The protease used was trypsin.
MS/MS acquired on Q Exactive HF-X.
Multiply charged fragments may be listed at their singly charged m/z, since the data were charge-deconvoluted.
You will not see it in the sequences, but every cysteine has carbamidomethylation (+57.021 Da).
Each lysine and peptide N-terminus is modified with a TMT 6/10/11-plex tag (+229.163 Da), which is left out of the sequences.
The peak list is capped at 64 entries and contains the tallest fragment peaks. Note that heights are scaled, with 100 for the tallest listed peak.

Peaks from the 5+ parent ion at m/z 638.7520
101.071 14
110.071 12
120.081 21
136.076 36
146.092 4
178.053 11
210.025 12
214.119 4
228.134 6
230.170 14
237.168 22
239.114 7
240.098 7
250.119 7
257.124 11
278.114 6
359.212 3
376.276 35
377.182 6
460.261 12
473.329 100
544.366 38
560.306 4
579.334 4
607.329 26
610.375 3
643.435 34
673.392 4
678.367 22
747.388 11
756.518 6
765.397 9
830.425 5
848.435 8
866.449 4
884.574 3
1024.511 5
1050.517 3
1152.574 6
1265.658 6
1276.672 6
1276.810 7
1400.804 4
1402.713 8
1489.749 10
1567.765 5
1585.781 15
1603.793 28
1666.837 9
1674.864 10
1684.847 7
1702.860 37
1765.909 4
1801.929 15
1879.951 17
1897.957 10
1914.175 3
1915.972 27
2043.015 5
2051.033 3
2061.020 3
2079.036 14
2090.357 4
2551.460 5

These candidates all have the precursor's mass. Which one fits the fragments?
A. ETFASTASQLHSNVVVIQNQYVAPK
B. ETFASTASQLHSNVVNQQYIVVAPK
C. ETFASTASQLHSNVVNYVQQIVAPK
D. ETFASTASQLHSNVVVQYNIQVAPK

Chosen: C (ETFASTASQLHSNVVNYVQQIVAPK). b and y ions matched: 19 for A, 20 for B, 23 for C and 20 for D.

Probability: 99%
Explained peaks: Imm-Q 101.071; Imm-H 110.071; Imm-F 120.081; Imm-Y 136.076; int. NV 214.119; int. VQ 228.134; cleaved tag 230.170; y2(2+) 237.168; int. NY-CO 250.119; int. QQ 257.124; int. NY 278.114; b1 359.212; y1 376.276; int. VNY 377.182; b2 460.261; y2 473.329; y3 544.366; a3 579.334; b3 607.329; y4 643.435; b4 678.367; b5-H2O 747.388; y5 756.518; b5 765.397; b6-H2O 848.435; b6 866.449; y6 884.574; b8 1024.511; b9 1152.574; b10 1265.658; b11 1402.713; b12 1489.749; b13-H2O 1585.781; b13 1603.793; a14 1674.864; b14-H2O 1684.847; b14 1702.860; b15 1801.929; b16-H2O 1897.957; b16 1915.972; a17 2051.033; b17-H2O 2061.020; b17 2079.036